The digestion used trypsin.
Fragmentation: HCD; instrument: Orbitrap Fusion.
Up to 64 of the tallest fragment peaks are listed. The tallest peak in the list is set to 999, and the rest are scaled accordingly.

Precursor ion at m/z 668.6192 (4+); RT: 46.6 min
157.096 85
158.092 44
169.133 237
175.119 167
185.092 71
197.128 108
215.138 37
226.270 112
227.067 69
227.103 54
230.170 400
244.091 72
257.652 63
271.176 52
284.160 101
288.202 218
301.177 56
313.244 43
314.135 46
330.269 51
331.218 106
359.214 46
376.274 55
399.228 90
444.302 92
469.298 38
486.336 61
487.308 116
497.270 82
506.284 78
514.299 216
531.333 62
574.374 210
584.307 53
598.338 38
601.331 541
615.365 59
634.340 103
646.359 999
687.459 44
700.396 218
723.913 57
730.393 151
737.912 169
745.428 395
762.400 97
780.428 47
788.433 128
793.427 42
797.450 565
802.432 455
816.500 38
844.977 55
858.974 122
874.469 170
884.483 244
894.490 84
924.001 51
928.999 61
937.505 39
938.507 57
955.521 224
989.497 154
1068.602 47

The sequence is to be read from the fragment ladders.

Since the precursor at m/z 668.6192 has charge 4+, its neutral mass is 2670.448 Da.

The y series goes from the C-terminus, and its starting value is water plus a proton (19.018):
y1 175.119: +156.101 = R
y2 288.202: +113.083 = L/I
y4 514.299: +226.097 = tentatively E + P, order unknown
y5 601.331: +87.032 = S
y6 700.396: +99.065 = V
y7 797.450: +97.054 = P
y8 884.483: +87.033 = S
y9 955.521: +71.038 = A
y10 1068.602: +113.081 = L/I
Spacing between the final y ion and MH+: 1602.85 = a stretch that the mass alone does not identify

b series | from N-terminus | start H+ (1.007):
b1 331.218: +330.211 = T with the terminal +229.16
b2 444.302: +113.084 = L/I
b3 531.333: +87.031 = S
b4 646.359: +115.026 = D
b5 745.428: +99.069 = V
b6 874.469: +129.041 = E
b7 989.497: +115.028 = D

From b 989.497, y 1068.602 and the neutral mass: 614.36 = a stretch that the mass alone does not identify

That gives (tmt)-TLSDVED[614.36 Da]LASPVS[226.097 Da]LR; these steps do not settle the rest. Leu and Ile weigh the same, so both are written L.

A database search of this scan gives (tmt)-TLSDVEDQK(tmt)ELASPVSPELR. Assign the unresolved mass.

614.36 = QK(tmt)E (calculated 614.359)
226.097 = PE (calculated 226.095)
Peptide mass: 2670.448 Da (calculated).

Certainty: 99%
Peaks accounted for:
157.096: SP-CO internal
158.092: y1-NH3
169.133: PV-CO internal
175.119: y1
185.092: SP internal
197.128: PV internal
227.103: PE internal
230.170: tag ion
244.091: DQ internal
257.652: y4 2+
271.176: y2-NH3
284.160: SPV internal
288.202: y2
314.135: SPE internal
331.218: b1
399.228: y7 2+
444.302: b2
469.298: K(tmt)E-H2O internal
487.308: K(tmt)E internal
497.270: y4-NH3
514.299: y4
531.333: b3
584.307: y5-NH3
601.331: y5
615.365: QK(tmt)E internal
646.359: b4
700.396: y6
730.393: EDQK(tmt) internal
737.912: b9 2+
745.428: b5
780.428: y7-NH3
793.427: b10-H2O 2+
797.450: y7
802.432: b10 2+
858.974: b11 2+
874.469: b6
884.483: y8
894.490: b12 2+
928.999: b13-H2O 2+
937.505: y9-H2O
955.521: y9
989.497: b7
1068.602: y10